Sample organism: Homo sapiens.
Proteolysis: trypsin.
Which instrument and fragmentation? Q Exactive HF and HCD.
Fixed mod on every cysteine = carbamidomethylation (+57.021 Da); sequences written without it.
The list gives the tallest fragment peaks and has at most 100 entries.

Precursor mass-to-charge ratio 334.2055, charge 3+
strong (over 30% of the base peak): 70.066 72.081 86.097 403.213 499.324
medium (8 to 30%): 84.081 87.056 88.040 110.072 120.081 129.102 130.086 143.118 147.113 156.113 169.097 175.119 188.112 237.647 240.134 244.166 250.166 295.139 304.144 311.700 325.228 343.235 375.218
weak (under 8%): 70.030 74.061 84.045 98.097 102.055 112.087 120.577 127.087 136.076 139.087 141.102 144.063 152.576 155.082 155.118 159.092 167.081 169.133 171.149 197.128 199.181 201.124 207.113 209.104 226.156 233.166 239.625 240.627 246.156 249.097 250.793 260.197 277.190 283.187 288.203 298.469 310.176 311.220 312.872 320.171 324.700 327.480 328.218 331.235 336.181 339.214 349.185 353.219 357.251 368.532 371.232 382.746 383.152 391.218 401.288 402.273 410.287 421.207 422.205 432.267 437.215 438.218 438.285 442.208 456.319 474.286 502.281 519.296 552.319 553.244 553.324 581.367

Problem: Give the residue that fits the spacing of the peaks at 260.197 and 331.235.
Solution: The separation is 71.038, consistent with alanine (A) at residue mass 71.037.

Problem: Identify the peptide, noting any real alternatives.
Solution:
  RM(+15.99)VVPAALK (99%)

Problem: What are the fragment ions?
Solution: 70.066: imm(P), 72.081: imm(V), 74.061: y1^2+, 84.081: imm(K-NH3), 86.097: imm(L/I), 112.087: imm(R-NH3), 129.102: y1-H2O, 130.086: y1-NH3, 141.102: int. PA-CO, 144.063: b2-NH3^2+, 147.113: y1, 152.576: b2^2+, 169.097: int. PA, 169.133: int. VP-CO, 197.128: int. VP, 240.134: int. PAA, 250.166: y5^2+, 260.197: y2, 304.144: b2, 312.872: precursor-CH4SO^3+, 331.235: y3, 339.214: b3-CH4SO, 353.219: int. PAAL, 375.218: a3, 402.273: y4, 403.213: b3, 438.285: b4-CH4SO, 474.286: a4, 499.324: y5, 502.281: b4, 581.367: y6-NH3